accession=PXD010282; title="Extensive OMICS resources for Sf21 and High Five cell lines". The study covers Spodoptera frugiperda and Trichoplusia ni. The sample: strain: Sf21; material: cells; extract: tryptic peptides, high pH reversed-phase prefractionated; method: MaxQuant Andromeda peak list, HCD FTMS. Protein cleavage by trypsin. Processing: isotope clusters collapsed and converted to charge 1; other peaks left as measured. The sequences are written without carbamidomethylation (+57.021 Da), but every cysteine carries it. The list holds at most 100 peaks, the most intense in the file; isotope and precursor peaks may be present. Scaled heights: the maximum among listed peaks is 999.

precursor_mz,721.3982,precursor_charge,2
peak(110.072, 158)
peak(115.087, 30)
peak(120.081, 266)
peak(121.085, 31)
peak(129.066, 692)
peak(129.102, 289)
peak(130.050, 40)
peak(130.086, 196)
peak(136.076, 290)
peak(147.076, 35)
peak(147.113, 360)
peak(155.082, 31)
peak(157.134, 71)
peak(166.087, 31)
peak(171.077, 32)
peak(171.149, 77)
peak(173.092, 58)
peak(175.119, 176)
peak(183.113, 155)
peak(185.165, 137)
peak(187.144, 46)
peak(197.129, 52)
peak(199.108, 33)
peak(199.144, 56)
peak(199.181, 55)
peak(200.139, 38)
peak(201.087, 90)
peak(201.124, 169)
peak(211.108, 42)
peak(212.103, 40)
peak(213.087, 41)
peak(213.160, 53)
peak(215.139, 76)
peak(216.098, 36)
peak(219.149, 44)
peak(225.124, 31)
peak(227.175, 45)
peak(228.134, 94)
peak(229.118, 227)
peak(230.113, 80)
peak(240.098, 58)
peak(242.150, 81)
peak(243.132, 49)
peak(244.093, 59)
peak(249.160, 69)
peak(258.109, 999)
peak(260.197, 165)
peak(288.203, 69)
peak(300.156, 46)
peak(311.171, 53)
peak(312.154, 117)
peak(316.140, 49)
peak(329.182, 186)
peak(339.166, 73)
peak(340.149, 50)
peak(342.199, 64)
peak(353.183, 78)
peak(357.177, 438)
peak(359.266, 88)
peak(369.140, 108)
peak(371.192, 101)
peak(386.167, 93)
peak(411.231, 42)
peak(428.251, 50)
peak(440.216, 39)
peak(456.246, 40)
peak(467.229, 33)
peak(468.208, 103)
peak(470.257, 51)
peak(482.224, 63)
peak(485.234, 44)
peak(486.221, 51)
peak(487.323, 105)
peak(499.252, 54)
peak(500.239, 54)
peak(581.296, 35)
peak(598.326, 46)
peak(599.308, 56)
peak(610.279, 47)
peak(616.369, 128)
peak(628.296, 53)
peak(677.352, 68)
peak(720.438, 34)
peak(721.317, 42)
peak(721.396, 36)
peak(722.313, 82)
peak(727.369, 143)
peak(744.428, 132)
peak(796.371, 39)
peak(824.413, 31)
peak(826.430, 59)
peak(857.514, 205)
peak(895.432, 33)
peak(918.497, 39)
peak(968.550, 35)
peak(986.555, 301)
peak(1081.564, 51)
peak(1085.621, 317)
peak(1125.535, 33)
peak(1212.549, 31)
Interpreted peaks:
* 258.109 = b3
* 129.066 = b2
* 357.177 = b4
* 147.113 = y1
* 1085.621 = y9
* 986.555 = y8
* 129.102 = y1-H2O
* 229.118 = int(EV)
* 857.514 = y7
* 130.086 = y1-NH3
* 329.182 = a4
* 201.124 = int(EV-CO)
* 260.197 = y2
* 185.165 = int(VI-CO)
* 744.428 = y6
* 616.369 = y5
* 487.323 = y4
* 371.192 = int(ELQ)
* 228.134 = int(QV)
* 386.167 = int(QEQ)
* 201.087 = int(AE)
* 359.266 = y3
* 242.150 = int(LQ)
* 230.113 = a3
* 353.183 = int(ELQ-H2O)
* 171.149 = int(VV-CO)
* 339.166 = b4-H2O
* 826.430 = b8
* 240.098 = b3-H2O
* 173.092 = int(AE-CO)
* 199.144 = int(VV)
* 499.252 = int(LQEQ)
* 500.239 = int(ELQE)
* 213.160 = int(VI)
* 428.251 = a5
* 300.156 = int(AEV)
* 485.234 = int(QEQV)
* 211.108 = int(EV-H2O)
* 456.246 = b5
* 200.139 = int(QV-CO)
* 721.396 = p 2+
* 968.550 = y8-H2O
Candidate peptides:
* GAEVVELQEQVIK - confident, 99%
Chemical formula: C63H108N16O22
Matched intensity: 64%
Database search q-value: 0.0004
Observed mass: 1440.782 Da
Order not shown by the fragments: G1-A2